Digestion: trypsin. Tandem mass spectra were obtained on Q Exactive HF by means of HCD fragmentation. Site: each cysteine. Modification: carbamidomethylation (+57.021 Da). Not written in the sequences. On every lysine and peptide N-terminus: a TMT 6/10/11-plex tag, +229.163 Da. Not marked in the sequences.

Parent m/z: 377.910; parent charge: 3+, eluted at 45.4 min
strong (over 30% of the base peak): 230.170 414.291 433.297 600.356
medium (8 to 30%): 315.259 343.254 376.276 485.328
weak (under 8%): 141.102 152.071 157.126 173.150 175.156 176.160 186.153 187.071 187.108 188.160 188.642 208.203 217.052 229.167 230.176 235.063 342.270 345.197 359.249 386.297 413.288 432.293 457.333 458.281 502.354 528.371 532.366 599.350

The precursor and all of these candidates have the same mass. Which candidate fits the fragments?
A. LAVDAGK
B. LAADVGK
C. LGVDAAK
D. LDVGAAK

Candidate B.

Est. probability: 99%
Identified fragments: 376.276: y1 +K, 188.642: y1++, 433.297: y2 +G, 532.366: y3 +V, 343.254: b1 +L, 414.291: b2 +A, 485.328: b3 +A, 600.356: b4 +D, 359.249: y1-NH3, 315.259: a1, 386.297: a2, 457.333: a3, 187.071: int AD, 230.170: intact tag